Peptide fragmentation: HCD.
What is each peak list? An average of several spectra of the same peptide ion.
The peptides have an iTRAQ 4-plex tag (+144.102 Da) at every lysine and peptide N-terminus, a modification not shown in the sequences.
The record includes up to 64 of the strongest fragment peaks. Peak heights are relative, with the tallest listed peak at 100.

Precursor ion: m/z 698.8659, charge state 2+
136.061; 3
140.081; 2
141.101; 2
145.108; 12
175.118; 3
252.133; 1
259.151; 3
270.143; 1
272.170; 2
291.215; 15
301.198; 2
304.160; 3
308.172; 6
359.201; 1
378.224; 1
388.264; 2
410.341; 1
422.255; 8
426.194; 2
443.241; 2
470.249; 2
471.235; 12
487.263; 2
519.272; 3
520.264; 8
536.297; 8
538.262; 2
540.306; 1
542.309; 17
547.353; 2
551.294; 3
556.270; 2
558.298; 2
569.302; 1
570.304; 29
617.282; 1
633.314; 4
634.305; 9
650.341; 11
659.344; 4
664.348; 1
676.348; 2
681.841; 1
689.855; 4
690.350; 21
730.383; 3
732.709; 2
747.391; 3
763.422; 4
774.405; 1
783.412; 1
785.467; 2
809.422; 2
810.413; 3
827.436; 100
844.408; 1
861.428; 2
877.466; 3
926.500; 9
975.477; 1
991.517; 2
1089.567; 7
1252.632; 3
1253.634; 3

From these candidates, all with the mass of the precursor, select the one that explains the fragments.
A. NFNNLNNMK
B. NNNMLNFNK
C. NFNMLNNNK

Answer: A

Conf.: 0.99
Fragment matches: y(1) at 291.215, y(2) at 422.255, y(3) at 536.297, y(4) at 650.341, y(5) at 763.422, y(6) at 877.466, y(7) at 991.517, b(1) at 259.151, b(3) at 520.264, b(4) at 634.305, b(5) at 747.391, b(6) at 861.428, b(7) at 975.477, y(3)-NH3 at 519.272, y(4)-NH3 at 633.314, b(4)-NH3 at 617.282, b(6)-NH3 at 844.408, a(2) at 378.224, precursor-H2O^2 at 689.855, precursor-NH3^2 at 690.350, tag ion at 145.108